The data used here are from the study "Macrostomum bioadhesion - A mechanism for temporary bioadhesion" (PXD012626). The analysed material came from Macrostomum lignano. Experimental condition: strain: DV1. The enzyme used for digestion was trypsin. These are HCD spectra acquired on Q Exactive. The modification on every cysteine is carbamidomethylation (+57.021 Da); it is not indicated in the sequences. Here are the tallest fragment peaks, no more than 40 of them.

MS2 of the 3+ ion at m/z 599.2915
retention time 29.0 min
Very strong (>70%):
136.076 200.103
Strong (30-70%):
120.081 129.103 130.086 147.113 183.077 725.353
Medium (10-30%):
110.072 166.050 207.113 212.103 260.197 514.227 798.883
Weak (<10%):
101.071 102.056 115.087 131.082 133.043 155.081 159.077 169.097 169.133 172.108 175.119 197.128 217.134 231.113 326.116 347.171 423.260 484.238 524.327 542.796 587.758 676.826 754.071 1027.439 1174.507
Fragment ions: 101.071: immonium Q | 102.056: immonium E | 120.081: immonium F | 129.103: y1-H2O | 130.086: y1-NH3 | 131.082: AS-CO internal | 136.076: immonium Y | 147.113: y1 | 159.077: AS internal | 172.108: a2 | 183.077: b2-NH3 | 200.103: b2 | 212.103: PN internal | 260.197: y2 | 347.171: b3 | 423.260: y3 | 676.826: y11 2+ | 725.353: y12 2+ | 798.883: y13 2+
Rank 1: AQFPNASRDEQEYIK (confidence 90%)
Mods: none
Precursor error: -0.6 ppm
Precursor neutral mass: 1794.853 Da
Residues the ladder does not order: A1-Q2, N5-E12